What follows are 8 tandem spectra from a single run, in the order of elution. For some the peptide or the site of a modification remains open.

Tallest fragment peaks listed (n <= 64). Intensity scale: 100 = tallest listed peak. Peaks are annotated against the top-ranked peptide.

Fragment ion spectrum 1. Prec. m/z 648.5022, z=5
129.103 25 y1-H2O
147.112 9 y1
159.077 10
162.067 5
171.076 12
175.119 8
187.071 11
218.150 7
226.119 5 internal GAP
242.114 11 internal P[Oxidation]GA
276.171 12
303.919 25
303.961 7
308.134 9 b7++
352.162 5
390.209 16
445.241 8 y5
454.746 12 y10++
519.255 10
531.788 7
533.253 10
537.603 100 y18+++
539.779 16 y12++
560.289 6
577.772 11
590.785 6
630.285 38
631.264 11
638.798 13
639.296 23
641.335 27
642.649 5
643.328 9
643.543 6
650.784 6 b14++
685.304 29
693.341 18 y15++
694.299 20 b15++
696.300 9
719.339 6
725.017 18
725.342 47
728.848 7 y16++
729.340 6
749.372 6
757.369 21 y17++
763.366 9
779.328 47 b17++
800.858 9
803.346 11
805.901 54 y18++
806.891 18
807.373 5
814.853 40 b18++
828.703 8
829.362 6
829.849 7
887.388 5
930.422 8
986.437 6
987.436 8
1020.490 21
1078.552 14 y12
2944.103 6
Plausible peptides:
1. DGSP[Oxidation]GGKGDRGENGSP[Oxidation]GAPGAP[Oxidation]GHP[Oxidation]GPP[Oxidation]GPVGPSGK | doubtful, 35%
2. other | leaning, 65%
Measured neutral mass: 3237.475 Da

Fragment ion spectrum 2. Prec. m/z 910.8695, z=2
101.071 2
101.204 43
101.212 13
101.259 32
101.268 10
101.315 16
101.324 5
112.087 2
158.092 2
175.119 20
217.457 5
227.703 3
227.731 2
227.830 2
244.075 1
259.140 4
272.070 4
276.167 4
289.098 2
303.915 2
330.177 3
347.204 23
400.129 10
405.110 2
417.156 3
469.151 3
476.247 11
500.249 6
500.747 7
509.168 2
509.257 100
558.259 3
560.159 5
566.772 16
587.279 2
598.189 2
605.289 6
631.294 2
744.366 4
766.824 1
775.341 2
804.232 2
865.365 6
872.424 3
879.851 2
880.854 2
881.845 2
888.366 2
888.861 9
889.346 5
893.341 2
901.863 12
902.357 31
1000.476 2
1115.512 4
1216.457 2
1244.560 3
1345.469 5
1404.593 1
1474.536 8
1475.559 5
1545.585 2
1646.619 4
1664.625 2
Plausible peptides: not identified
Measured neutral mass: 1819.724 Da

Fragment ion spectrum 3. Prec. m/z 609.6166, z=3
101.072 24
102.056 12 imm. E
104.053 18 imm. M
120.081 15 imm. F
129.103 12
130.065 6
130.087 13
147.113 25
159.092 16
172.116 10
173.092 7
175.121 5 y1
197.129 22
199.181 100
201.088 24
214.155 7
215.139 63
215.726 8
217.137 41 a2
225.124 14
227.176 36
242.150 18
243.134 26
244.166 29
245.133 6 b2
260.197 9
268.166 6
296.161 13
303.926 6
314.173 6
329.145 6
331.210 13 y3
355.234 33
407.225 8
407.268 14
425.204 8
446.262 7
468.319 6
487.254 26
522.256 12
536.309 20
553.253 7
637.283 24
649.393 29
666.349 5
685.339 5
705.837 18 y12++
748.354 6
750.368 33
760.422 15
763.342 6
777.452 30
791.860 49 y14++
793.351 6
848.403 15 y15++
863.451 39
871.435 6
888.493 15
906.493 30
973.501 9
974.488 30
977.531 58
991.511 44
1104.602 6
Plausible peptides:
1. MLGN[Deamidated]GRLEAMC[Carbamidomethyl]FDGVR | leaning, 65%
2. other | doubtful, 35%
Measured neutral mass: 1825.828 Da

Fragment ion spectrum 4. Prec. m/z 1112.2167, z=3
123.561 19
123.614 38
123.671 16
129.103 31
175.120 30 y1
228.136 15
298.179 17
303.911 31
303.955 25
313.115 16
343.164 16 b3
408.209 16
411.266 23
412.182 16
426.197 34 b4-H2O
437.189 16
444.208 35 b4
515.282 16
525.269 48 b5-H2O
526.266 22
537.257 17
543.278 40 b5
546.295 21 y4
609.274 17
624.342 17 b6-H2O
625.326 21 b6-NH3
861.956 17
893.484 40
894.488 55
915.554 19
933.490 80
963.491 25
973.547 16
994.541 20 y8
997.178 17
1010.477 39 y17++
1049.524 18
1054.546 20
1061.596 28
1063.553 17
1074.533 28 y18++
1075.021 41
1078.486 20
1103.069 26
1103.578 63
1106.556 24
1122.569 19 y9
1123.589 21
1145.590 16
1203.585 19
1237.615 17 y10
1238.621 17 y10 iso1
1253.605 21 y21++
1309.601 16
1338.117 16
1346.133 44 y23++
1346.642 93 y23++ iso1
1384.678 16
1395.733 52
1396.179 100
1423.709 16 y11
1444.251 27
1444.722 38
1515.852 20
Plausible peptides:
1. LDNTVVGQTAWKPC[Carbamidomethyl]GPNAWDQSFTLELER at M+2 | tentative, 60%
2. LDNTVVGQ[Deamidated]TAWKPC[Carbamidomethyl]GPNAWDQSFTLELER at M+1 | doubtful, 30%
3. other | doubtful, 10%
The extra dalton could be deamidation or an isotope peak.
Measured neutral mass: 3333.628 Da (M+2 peak)

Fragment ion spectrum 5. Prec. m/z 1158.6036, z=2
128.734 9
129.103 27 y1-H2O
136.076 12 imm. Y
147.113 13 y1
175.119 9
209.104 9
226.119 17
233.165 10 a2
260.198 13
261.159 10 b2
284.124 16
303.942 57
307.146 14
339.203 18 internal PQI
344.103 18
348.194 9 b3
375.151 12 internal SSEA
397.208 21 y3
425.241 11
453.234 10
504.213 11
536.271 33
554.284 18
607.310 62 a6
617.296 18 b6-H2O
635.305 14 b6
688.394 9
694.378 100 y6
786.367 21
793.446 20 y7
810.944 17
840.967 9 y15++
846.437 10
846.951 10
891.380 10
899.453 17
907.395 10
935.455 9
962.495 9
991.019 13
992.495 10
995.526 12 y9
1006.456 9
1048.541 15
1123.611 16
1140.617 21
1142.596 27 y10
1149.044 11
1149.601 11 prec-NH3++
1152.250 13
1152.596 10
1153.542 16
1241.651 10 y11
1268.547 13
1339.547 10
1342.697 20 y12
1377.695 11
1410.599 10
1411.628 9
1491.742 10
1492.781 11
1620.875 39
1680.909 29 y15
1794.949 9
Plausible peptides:
1. FLSSEAPQITVFMAVPTVYSK at M+1 | confident, 99%
Molecular formula: C108H167N23O31S
Share of listed intensity explained: 43%
Measured neutral mass: 2315.193 Da (M+1 peak)

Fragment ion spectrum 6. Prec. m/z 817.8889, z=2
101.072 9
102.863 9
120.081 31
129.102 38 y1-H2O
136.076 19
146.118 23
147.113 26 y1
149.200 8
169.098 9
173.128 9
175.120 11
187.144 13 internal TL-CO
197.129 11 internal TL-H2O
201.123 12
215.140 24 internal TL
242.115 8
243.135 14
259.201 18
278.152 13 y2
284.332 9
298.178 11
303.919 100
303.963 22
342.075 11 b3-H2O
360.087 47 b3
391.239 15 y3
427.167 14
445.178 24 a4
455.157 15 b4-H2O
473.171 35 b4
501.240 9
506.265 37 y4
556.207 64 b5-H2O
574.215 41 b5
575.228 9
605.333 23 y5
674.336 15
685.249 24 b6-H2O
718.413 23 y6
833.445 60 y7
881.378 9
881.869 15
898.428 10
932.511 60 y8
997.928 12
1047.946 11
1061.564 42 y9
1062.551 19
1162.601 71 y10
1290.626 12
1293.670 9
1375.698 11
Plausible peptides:
1. C[Pyro-carbamidomethyl]DTLTEVDLVDLMK | leaning, 70%
2. other | doubtful, 30%
Measured neutral mass: 1633.763 Da

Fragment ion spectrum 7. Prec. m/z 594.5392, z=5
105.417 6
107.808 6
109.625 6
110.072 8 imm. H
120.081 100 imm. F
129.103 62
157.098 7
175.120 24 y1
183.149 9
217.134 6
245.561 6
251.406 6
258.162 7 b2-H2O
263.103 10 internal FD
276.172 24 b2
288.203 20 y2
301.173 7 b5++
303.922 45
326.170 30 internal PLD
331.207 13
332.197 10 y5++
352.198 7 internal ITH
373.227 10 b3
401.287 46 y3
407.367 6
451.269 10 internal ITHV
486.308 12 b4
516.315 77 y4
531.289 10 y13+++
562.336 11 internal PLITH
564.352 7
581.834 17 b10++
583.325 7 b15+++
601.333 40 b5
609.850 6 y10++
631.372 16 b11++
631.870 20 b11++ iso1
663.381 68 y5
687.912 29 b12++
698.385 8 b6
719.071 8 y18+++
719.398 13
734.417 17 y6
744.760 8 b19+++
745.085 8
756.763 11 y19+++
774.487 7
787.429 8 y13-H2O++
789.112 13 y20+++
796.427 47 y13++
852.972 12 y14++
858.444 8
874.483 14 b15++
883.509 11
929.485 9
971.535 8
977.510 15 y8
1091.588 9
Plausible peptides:
1. KFPLDPLITHVLPFEKINEAFDLLR at M+3 | confident, 99%
Molecular formula: C142H221N33O36
Share of listed intensity explained: 75%
Measured neutral mass: 2967.660 Da (M+3 peak)

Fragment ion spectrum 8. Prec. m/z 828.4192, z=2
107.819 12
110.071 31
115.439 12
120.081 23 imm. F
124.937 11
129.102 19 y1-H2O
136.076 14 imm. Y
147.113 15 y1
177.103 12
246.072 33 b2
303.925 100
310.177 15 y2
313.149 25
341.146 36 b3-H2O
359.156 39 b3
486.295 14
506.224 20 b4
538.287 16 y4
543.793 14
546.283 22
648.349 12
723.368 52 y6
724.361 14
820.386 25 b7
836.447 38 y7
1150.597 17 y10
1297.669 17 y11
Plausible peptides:
1. [Carbamyl]-DSIFSNLIGQLDYK | fairly confident, 85%
2. other | doubtful, 15%
Molecular formula: C74H114N18O25
Share of listed intensity explained: 58%
Measured neutral mass: 1654.824 Da

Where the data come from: The analysed material came from Mus musculus. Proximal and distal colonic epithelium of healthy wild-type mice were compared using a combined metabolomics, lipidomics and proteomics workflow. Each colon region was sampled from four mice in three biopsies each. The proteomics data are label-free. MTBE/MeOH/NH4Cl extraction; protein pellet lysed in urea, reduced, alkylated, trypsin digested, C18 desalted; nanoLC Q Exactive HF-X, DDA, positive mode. Conditions of this sample: genotype: wild type; health: healthy. Proteolytic enzyme: trypsin. Acquisition details: instrument Q Exactive HF-X, fragmentation HCD.